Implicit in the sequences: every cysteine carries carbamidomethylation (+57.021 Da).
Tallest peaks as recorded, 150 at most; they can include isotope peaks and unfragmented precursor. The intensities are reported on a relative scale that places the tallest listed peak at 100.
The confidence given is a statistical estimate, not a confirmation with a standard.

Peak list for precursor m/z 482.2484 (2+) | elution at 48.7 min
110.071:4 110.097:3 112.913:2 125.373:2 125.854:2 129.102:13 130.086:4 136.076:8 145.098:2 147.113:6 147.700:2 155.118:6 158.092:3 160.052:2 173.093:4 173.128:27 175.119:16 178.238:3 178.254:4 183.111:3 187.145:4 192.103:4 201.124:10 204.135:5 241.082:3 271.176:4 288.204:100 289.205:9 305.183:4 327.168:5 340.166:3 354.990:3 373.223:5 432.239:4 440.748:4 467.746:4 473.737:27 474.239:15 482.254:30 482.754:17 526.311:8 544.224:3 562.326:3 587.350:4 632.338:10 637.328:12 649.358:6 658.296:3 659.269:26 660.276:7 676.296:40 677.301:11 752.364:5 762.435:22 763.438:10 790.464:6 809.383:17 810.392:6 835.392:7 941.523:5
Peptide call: [Delta:H(2)C(2)]-KGDSFDIR
Confidence in the match: 90%
Alternative assignments: none
PTMs: an acetaldehyde adduct on the N-terminus
Calculated mass: 962.4821 Da
Mass error: +0.1 ppm
Bond coverage: 5 of 7
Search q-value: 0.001
Protein match: 32 kDa beta-galactoside-binding lectin (lec-1, P36573)
Protein's organism: Caenorhabditis elegans
Measured neutral mass: 962.482 Da
Peak labels:
- 175.12: y1
- 288.20: y2
- 637.33: y5
- 752.36: y6
- 809.38: y7
- 155.12: b1
- 327.17: b3
- 676.30: b6
- 158.09: y1-NH3
- 271.18: y2-NH3
- 659.27: b6-NH3
- 473.74: p-NH3²⁺
- 289.21: y2 M+1
- 474.24: p-NH3²⁺ M+1
- 660.28: b6-NH3 M+1
- 677.30: b6 M+1
- 810.39: y7 M+1

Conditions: The sample under study is from Caenorhabditis elegans. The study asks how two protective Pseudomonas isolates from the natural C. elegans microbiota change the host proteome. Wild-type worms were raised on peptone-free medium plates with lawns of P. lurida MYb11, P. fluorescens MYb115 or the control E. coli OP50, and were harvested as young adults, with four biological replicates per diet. Conditions of this sample: material: whole body; genotype: wild type; treatment: Escherichia coli OP50 (control); time: 12 h post L4 (young adult); medium: peptone-free medium plates. Digestion protease: trypsin. Setup: Orbitrap Fusion Lumos, HCD.